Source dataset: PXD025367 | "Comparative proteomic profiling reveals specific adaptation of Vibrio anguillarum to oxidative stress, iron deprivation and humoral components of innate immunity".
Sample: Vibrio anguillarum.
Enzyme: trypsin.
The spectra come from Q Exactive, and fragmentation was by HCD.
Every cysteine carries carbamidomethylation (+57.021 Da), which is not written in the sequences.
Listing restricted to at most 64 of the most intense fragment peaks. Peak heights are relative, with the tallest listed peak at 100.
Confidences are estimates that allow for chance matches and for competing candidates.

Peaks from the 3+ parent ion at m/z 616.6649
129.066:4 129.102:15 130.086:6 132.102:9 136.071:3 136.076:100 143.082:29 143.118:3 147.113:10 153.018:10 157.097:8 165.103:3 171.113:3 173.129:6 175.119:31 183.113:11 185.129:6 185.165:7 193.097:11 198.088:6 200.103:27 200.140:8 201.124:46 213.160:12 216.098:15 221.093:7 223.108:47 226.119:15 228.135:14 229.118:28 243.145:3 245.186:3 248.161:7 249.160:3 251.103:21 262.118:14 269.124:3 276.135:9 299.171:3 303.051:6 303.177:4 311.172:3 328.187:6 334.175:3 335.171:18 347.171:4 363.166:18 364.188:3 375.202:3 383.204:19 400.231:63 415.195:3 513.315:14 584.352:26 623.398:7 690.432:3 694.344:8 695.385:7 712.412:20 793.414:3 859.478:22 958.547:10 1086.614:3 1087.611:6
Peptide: (+43.01)-VGYINTAQVFQALPQR
Confidence: probable
Modified residues: carbamylation on the N-terminus
Chemical formula: C83H130N24O24
Calculated mass: 1846.9690 Da
Error: +2.1 ppm
Explained intensity: 61%
Bonds covered: 12 of 15
Precursor neutral mass: 1846.973 Da
Explained peaks: 136.076 [immonium Y]; 143.082 [b1]; 175.119 [y1]; 185.129 [int AL]; 193.097 [int GY-CO]; 198.088 [int NT-H2O]; 200.103 [b2]; 200.140 [int IN-CO]; 216.098 [int NT]; 221.093 [int GY]; 226.119 [int PQ]; 228.135 [int IN]; 276.135 [int FQ]; 299.171 [int AQV]; 303.177 [y2]; 334.175 [int GYI]; 335.171 [a3]; 347.171 [int FQA]; 363.166 [b3]; 375.202 [int QVF]; 383.204 [y3-NH3]; 400.231 [y3]; 415.195 [int NTAQ]; 513.315 [y4]; 584.352 [y5]; 695.385 [y6-NH3]; 712.412 [y6]; 859.478 [y7]; 958.547 [y8]; 1086.614 [y9]